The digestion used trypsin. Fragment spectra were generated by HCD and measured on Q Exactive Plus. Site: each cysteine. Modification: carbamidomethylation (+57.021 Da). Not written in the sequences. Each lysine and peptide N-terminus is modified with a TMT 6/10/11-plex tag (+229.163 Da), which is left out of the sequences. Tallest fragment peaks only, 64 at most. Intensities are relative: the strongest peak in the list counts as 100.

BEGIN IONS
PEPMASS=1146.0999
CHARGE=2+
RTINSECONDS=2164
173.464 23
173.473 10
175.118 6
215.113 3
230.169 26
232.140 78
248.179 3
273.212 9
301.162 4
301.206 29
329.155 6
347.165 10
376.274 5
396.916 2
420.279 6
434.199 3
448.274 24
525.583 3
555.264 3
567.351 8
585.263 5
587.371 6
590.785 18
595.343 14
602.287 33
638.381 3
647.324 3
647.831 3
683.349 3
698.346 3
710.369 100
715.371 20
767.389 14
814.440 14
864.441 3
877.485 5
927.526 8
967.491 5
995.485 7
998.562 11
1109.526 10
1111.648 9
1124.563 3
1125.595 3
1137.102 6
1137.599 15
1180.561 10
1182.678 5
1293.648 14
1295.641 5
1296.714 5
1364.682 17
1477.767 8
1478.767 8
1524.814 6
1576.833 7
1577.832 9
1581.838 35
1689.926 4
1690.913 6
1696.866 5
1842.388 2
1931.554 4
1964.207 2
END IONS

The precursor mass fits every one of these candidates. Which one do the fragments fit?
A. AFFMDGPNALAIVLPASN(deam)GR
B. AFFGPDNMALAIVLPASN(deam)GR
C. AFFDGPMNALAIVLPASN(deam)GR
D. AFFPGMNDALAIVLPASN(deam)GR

Candidate C. Compare the matched b and y ions: 24 for A, 23 for B, 29 for C and 22 for D.

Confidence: 0.99
What each peak is: [(175.118, "y1"), (232.140, "y2"), (347.165, "y3"), (434.199, "y4"), (602.287, "y6"), (715.371, "y7"), (814.440, "y8"), (927.526, "y9"), (998.562, "y10"), (1111.648, "y11"), (1182.678, "y12"), (1296.714, "y13"), (1524.814, "y15"), (1581.838, "y16"), (1696.866, "y17"), (301.206, "b1"), (448.274, "b2"), (595.343, "b3"), (710.369, "b4"), (767.389, "b5"), (864.441, "b6"), (995.485, "b7"), (1109.526, "b8"), (1180.561, "b9"), (1293.648, "b10"), (1364.682, "b11"), (1477.767, "b12"), (1576.833, "b13"), (1689.926, "b14"), (215.113, "y2-NH3"), (329.155, "y3-H2O"), (585.263, "y6-NH3"), (698.346, "y7-NH3"), (273.212, "a1"), (420.279, "a2"), (567.351, "a3"), (967.491, "a7"), (1137.102, "precursor-H2O²⁺"), (1137.599, "precursor-NH3²⁺"), (230.169, "tag ion"), (1478.767, "b12 M+1"), (1577.832, "b13 M+1")]